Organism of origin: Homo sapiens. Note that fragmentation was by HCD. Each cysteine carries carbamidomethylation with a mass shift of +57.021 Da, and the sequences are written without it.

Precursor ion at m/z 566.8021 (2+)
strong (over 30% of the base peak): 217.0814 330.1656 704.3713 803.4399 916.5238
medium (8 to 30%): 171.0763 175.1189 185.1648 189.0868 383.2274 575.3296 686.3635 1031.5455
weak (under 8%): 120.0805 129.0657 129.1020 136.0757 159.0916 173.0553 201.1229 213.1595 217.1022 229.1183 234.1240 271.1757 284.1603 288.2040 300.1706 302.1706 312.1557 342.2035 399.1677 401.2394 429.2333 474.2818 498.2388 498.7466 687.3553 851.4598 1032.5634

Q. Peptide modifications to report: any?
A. Nope.

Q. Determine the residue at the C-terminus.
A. R = arginine.

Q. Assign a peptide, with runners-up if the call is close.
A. TDLVETWLR
Match probability: 99%

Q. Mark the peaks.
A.
* 159.09 = imm. W
* 175.12 = y1
* 185.16 = int(LV-CO)
* 189.09 = a2
* 201.12 = int(DL-CO)
* 213.16 = int(LV)
* 217.08 = b2
* 229.12 = int(DL)
* 271.18 = y2-NH3
* 288.20 = y2
* 300.17 = int(WL)
* 302.17 = a3
* 312.16 = b3-H2O
* 330.17 = b3
* 342.20 = int(LVE)
* 401.24 = a4
* 429.23 = b4
* 474.28 = y3
* 575.33 = y4
* 686.36 = y5-H2O
* 704.37 = y5
* 803.44 = y6
* 916.52 = y7
* 1031.55 = y8

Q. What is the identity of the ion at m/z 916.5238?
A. The peak at m/z 916.5238 is y7: the last 7 residues (LVETWLR), charge 1+.